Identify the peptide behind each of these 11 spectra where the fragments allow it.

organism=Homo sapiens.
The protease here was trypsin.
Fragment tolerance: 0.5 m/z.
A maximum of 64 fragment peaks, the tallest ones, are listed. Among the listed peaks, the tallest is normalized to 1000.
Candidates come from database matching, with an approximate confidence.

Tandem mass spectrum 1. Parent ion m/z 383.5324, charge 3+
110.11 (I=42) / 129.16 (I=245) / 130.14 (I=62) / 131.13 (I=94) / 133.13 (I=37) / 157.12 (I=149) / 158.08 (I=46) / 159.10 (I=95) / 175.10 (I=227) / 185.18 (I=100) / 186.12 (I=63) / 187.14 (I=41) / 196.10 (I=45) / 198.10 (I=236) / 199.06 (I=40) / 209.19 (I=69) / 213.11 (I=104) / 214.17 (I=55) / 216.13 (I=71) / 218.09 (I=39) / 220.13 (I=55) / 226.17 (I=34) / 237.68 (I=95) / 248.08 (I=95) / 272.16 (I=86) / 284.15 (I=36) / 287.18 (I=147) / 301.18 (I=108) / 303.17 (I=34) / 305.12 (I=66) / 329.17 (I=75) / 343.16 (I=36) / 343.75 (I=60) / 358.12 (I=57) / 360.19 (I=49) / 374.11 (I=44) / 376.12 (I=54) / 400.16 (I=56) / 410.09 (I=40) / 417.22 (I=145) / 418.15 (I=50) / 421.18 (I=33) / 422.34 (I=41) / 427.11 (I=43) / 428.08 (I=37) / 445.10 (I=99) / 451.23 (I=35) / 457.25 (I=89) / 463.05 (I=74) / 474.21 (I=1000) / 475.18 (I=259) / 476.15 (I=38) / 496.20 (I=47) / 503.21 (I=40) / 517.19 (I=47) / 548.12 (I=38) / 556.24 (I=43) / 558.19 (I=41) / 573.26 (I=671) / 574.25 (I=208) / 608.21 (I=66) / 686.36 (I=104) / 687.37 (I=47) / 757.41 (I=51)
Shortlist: {"SC[Carbamidomethyl]GSAIVGGGKR": "confident, 99%"}
Calculated monoisotopic mass: 1147.5768 Da | Matched intensity: 62% | Backbone bonds with an ion: 10 of 11 | From protein: Keratin, type II cytoskeletal 4 (KRT4, P19013) | Order not fixed by the main ion series: S1-C2
Peak assignments:
157.12	y1-H2O
175.10	y1
237.68	y5^2
248.08	b2
287.18	y6^2
301.18	y10^3
303.17	y2
305.12	b3
343.16	y3-NH3
343.75	y7^2
360.19	y3
400.16	y4-NH3
417.22	y4
418.15	y4 iso1
445.10	b5-H2O
451.23	y10^2
457.25	y5-NH3
463.05	b5
474.21	y5
475.18	y5 iso1
558.19	b6-H2O
573.26	y6
574.25	y6 iso1
686.36	y7
687.37	y7 iso1
757.41	y8

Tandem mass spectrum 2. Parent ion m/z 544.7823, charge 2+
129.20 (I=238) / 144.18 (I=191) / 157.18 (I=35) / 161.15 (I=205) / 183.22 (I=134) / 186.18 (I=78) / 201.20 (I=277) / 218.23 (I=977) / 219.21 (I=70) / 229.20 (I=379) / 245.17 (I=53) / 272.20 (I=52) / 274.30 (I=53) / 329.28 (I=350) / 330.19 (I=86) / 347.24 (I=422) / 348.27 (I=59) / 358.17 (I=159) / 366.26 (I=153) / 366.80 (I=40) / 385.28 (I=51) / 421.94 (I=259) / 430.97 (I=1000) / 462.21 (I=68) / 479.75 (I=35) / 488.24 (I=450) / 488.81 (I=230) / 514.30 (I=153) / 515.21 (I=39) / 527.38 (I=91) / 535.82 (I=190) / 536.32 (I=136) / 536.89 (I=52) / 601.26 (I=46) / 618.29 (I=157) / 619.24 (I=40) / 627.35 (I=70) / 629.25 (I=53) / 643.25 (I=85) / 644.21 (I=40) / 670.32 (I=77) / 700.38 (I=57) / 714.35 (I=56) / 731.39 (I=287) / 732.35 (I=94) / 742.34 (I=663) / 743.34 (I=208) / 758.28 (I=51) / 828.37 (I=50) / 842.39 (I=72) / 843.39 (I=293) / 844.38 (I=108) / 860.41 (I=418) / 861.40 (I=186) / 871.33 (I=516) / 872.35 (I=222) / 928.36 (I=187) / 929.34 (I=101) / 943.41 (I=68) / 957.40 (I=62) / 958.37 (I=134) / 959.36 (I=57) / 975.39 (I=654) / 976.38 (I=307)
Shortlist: no confident match

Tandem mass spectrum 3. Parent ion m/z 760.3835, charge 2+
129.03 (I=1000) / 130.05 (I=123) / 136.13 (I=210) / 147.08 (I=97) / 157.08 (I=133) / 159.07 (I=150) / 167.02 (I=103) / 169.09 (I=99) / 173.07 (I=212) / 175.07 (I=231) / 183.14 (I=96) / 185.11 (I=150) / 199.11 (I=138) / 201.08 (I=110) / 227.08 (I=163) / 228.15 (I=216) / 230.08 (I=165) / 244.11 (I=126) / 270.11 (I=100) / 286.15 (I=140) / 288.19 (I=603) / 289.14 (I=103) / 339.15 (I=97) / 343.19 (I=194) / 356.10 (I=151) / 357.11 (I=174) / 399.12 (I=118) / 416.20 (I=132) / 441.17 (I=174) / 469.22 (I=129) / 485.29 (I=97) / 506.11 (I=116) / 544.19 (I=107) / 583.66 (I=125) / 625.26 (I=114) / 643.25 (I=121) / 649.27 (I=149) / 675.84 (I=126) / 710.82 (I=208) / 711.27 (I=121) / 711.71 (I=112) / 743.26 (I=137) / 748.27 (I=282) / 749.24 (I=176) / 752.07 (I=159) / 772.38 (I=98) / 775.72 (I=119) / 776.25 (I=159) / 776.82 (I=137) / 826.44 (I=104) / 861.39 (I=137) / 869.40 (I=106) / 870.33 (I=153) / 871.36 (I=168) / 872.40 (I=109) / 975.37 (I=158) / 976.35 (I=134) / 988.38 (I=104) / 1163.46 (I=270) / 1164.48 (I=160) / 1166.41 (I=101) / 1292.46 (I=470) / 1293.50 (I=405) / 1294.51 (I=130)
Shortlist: {"VKEGMNIVE[Methyl]AMER": "probable, 85%"}
Calculated monoisotopic mass: 1518.7534 Da | Matched intensity: 34% | Backbone bonds with an ion: 9 of 12 | From protein: Peptidyl-prolyl cis-trans isomerase A (PPIA, P62937) | Order not fixed by the main ion series: G4-M5, A10-E12
Peak assignments:
157.08	y1-H2O
175.07	y1
228.15	b2
339.15	b3-H2O
357.11	b3
506.11	y4
649.27	y5
710.82	y12^2
748.27	y6
749.24	y6 iso1
772.38	b7
861.39	y7
871.36	b8
872.40	b8 iso1
975.37	y8
1163.46	y10
1164.48	y10 iso1
1292.46	y11
1293.50	y11 iso1

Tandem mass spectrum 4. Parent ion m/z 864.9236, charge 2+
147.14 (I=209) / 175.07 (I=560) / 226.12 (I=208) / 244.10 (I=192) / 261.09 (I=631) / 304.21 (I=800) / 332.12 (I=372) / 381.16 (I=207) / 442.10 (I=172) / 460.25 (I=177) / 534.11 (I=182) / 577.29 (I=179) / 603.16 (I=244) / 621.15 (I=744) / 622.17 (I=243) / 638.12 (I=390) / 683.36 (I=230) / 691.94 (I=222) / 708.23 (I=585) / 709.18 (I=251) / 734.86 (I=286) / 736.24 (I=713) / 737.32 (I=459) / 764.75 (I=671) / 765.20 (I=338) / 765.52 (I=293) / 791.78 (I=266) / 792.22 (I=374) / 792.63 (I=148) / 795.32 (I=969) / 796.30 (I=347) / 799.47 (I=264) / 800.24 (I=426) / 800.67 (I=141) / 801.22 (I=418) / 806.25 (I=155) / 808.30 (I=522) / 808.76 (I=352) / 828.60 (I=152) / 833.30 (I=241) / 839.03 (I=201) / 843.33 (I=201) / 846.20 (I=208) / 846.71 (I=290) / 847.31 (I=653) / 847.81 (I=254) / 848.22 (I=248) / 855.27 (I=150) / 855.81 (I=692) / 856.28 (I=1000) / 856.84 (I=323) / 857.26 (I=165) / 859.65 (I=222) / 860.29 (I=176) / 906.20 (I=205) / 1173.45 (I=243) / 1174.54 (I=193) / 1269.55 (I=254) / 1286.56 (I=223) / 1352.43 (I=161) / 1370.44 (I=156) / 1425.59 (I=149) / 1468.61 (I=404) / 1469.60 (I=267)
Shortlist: {"KAN[Deamidated]KISYQSSSTEER": "probable, 85%"}
Calculated monoisotopic mass: 1727.8326 Da | Matched intensity: 35% | Backbone bonds with an ion: 10 of 14 | From protein: Semenogelin-1 (SEMG1, P04279) | Order not fixed by the main ion series: K1-A2, N3-K4, S6-Y7, T12-E13
Peak assignments:
175.07	y1
304.21	y2
534.11	y4
603.16	y5-H2O
621.15	y5
622.17	y5 iso1
708.23	y6
709.18	y6 iso1
765.20	y13^2
795.32	y7
796.30	y7 iso1
806.25	b7
856.28	prec-H2O^2
1173.45	y10
1174.54	y10 iso1
1269.55	y11-NH3
1286.56	y11
1425.59	b13

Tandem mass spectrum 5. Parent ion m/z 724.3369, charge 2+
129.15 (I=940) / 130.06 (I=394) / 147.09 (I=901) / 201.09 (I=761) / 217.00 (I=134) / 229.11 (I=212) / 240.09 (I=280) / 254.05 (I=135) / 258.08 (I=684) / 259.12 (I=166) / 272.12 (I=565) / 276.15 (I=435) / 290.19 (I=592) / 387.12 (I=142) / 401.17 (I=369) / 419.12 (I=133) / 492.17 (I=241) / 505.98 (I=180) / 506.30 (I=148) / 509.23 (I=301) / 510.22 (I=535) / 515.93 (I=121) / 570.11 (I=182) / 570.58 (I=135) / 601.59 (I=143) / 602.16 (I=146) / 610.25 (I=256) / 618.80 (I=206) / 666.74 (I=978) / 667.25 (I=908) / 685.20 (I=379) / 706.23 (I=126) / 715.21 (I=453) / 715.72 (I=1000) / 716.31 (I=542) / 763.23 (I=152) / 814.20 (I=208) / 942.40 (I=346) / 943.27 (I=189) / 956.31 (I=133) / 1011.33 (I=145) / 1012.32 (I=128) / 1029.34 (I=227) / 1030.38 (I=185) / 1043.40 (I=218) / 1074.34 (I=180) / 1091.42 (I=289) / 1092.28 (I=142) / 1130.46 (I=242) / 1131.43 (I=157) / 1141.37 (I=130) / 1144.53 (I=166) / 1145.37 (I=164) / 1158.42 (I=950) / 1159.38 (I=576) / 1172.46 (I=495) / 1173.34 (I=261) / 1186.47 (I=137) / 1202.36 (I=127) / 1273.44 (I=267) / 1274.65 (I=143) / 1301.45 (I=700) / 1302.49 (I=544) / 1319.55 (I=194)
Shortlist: {"DLQGRDEQSE[Methyl]EK": "likely, 65%", "DLQGRDEQSEE[Methyl]K": "unlikely, 20%"}
From protein: Myosin-9 (MYH9, P35579)
Peak assignments (first sequence):
129.15	y1-H2O
147.09	y1
201.09	a2
229.11	b2
258.08	y2-H2O
276.15	y2
401.17	y3-H2O
419.12	y3
570.11	b5
610.25	y10^2
666.74	y11^2
685.20	b6
715.21	prec-H2O^2
716.31	prec-NH3^2
763.23	y6
814.20	b7
942.40	b8
943.27	b8 iso1
1011.33	b9-H2O
1029.34	b9
1030.38	b9 iso1
1091.42	y9
1092.28	y9 iso1
1172.46	b10
1173.34	b10 iso1
1301.45	b11
1302.49	b11 iso1

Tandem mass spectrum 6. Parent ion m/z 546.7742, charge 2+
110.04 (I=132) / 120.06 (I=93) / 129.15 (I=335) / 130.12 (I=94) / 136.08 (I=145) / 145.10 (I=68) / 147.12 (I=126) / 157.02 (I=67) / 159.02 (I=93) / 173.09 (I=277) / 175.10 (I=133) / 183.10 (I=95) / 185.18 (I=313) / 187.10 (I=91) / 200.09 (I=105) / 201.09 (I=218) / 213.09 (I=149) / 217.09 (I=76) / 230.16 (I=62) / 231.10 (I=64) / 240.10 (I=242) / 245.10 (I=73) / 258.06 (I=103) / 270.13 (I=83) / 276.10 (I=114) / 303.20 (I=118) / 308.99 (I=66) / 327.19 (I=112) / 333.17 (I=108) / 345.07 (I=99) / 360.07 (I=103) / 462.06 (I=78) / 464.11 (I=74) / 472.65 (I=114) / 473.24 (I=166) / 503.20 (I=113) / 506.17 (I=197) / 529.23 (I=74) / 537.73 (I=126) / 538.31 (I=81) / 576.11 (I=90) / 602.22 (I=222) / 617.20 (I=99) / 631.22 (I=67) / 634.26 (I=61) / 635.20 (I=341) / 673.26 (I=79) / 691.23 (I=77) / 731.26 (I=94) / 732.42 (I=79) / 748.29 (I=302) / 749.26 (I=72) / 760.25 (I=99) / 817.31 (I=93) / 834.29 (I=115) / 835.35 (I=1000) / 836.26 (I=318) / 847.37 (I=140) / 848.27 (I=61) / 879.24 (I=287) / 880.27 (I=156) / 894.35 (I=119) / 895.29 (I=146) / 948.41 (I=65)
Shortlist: {"GSISIQ[Deamidated]TEEK": "probable, 95%"}
Calculated monoisotopic mass: 1091.5346 Da | Matched intensity: 43% | Backbone bonds with an ion: 7 of 9 | From protein: Semenogelin-2 (SEMG2, Q02383) | Order not fixed by the main ion series: G1-S2, T7-E8
Peak assignments:
129.15	y1-H2O
145.10	b2
147.12	y1
230.16	a3
240.10	b3-H2O
258.06	b3
276.10	y2
327.19	b4-H2O
345.07	b4
506.17	y4
537.73	prec-H2O^2
617.20	y5-H2O
635.20	y5
731.26	y6-NH3
748.29	y6
749.26	y6 iso1
817.31	b8
835.35	y7
836.26	y7 iso1
948.41	y8

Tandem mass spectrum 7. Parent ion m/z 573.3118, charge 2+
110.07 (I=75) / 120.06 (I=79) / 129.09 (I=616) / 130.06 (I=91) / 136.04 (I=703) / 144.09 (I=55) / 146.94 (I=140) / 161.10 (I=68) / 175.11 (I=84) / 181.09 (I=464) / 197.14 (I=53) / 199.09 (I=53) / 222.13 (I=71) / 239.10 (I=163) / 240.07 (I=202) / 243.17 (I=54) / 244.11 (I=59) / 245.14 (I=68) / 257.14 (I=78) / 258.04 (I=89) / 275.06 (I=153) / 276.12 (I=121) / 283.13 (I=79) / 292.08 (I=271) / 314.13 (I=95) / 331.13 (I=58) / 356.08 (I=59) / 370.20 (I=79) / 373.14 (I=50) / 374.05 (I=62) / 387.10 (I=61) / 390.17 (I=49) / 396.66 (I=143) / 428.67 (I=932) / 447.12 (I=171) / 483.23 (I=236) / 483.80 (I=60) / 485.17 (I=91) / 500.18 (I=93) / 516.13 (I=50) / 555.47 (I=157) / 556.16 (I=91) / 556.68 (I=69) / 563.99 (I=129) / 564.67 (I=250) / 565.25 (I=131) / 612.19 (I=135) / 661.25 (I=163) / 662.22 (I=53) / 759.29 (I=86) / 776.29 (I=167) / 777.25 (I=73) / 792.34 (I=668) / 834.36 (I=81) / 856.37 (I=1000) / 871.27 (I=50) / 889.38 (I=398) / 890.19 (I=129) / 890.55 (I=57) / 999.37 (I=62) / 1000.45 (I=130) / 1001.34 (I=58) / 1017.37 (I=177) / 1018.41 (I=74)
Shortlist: no confident match

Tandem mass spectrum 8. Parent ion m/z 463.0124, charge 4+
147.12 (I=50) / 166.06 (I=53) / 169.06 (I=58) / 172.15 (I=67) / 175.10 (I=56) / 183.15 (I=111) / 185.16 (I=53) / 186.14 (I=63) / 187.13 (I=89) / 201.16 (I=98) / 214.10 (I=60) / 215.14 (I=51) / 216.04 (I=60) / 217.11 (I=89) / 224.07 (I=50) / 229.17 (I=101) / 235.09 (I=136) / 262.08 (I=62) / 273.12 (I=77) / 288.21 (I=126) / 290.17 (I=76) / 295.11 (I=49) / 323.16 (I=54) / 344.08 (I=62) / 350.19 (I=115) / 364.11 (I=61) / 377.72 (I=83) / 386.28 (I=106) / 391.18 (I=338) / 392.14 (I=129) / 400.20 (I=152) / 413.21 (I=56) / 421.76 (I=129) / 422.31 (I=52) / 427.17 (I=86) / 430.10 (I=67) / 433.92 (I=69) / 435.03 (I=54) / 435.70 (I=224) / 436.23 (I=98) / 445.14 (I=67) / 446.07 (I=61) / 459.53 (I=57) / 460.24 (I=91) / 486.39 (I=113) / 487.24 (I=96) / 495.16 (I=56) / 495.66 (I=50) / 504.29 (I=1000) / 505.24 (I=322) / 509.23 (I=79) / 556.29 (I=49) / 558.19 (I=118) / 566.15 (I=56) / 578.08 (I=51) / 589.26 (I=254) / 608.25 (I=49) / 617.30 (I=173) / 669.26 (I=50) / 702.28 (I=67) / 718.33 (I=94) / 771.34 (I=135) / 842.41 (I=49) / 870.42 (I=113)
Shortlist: {"RKGTDVNVFNTILTTR[Methyl]": "probable, 85%"}
Calculated monoisotopic mass: 1848.0217 Da | Matched intensity: 45% | Backbone bonds with an ion: 9 of 15 | From protein: Annexin A1 (ANXA1, P04083) | Order not fixed by the main ion series: R1-D5, V6-N7, T15-R16
Peak assignments:
273.12	y2-NH3
290.17	y2
386.28	b7^2
391.18	y3
392.14	y3 iso1
427.17	b8-NH3^2 or b8-H2O^2
435.70	b8^2
504.29	y4
505.24	y4 iso1
509.23	b9^2
558.19	b5
617.30	y5
718.33	y6
771.34	b7
870.42	b8

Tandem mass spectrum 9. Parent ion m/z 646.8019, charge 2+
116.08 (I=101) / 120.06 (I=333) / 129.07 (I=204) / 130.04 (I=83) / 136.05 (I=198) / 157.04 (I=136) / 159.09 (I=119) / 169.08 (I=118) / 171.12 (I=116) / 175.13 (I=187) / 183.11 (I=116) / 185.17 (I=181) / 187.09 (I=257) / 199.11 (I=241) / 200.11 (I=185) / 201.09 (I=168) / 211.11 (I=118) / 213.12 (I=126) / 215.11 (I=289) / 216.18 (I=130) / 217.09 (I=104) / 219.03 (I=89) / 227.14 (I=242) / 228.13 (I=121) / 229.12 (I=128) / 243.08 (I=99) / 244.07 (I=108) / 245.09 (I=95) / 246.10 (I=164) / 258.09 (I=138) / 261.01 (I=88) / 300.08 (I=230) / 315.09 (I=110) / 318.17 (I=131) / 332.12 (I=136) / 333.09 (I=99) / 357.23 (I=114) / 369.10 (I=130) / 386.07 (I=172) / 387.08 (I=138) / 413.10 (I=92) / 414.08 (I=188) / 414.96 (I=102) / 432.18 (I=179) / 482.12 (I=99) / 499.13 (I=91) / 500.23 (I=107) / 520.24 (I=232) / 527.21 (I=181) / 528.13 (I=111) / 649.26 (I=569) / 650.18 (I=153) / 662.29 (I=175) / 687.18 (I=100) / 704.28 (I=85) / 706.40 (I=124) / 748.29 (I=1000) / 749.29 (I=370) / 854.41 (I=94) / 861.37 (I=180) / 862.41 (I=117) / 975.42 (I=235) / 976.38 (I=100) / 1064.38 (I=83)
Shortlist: {"EGMNIVEAME[Methyl]R": "likely, 80%"}
Peak assignments:
159.09	a2
169.08	b2-H2O
175.13	y1
187.09	b2
300.08	b3-H2O
318.17	y2 or b3
414.08	b4-H2O
432.18	b4
520.24	y4
527.21	b5-H2O
649.26	y5
650.18	y5 iso1
748.29	y6
749.29	y6 iso1
861.37	y7
862.41	y7 iso1
975.42	b9 or y8

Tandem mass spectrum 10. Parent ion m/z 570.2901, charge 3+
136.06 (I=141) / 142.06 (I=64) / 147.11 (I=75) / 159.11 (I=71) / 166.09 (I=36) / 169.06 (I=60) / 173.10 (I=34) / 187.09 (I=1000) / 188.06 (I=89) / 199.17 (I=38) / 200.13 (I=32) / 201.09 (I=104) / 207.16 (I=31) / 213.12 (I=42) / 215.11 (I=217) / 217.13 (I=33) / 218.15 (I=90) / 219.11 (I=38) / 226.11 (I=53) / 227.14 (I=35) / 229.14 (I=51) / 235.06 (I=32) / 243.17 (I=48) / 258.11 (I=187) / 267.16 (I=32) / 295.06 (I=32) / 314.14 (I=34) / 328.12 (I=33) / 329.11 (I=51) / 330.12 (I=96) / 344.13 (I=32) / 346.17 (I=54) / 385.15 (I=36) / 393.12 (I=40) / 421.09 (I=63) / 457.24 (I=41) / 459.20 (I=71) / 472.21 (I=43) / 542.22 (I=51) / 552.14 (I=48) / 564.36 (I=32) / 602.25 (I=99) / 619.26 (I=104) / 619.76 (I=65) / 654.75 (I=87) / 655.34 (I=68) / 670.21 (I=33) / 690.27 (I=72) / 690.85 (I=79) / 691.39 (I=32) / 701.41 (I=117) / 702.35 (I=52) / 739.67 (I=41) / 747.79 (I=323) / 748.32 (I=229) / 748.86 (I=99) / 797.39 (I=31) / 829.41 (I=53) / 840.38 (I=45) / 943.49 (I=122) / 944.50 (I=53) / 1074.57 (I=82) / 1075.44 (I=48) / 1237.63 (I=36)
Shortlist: {"DVDAAYMNKVE[Methyl]LQAK": "probable, 90%"}
Calculated monoisotopic mass: 1707.8502 Da | Matched intensity: 59% | Backbone bonds with an ion: 14 of 14 | Order not fixed by the main ion series: none
Peak assignments:
136.06	Imm-Y
147.11	y1
187.09	a2
201.09	y2-NH3 or b4^2
215.11	b2
218.15	y2
330.12	b3
346.17	y3
459.20	y4
472.21	b5
602.25	y5
619.26	y10^2
654.75	y11^2
690.27	y12^2
701.41	y6
702.35	y6 iso1
747.79	y13^2
797.39	y14^2
829.41	y7
943.49	y8
944.50	y8 iso1
1074.57	y9
1075.44	y9 iso1
1237.63	y10

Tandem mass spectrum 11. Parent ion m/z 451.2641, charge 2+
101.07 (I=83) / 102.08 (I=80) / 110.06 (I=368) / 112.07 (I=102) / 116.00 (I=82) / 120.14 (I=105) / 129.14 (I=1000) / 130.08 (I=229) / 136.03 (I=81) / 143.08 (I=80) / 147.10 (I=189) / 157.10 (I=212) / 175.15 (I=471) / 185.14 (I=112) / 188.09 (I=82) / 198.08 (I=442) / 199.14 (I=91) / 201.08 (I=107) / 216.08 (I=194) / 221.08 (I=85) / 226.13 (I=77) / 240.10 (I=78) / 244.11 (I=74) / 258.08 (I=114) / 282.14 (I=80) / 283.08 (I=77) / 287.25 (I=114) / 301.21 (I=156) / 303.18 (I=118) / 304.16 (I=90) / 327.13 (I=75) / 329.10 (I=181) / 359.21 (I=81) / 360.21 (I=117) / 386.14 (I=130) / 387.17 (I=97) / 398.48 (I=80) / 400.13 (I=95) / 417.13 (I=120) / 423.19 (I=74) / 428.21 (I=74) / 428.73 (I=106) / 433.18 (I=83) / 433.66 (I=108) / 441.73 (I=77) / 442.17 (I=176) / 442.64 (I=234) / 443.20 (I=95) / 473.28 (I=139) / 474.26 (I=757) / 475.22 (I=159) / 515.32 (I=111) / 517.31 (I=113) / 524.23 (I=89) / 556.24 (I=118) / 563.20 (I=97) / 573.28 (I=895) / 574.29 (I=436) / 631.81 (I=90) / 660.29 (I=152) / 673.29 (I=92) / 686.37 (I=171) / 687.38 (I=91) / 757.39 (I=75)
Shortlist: {"GSAIVGGGKR": "confident, 99%"}
Calculated monoisotopic mass: 900.5141 Da | Matched intensity: 48% | Backbone bonds with an ion: 9 of 9 | From protein: Keratin, type II cytoskeletal 4 (KRT4, P19013) | Order not fixed by the main ion series: none
Peak assignments:
157.10	y1-H2O
175.15	y1
188.09	a3
198.08	b3-H2O
216.08	b3
287.25	y6^2
301.21	a4
303.18	y2
329.10	b4
360.21	y3
417.13	y4
423.19	y9^2
428.21	b5
442.17	prec-H2O^2
474.26	y5
475.22	y5 iso1
524.23	b7-H2O
573.28	y6
574.29	y6 iso1
686.37	y7
687.38	y7 iso1
757.39	y8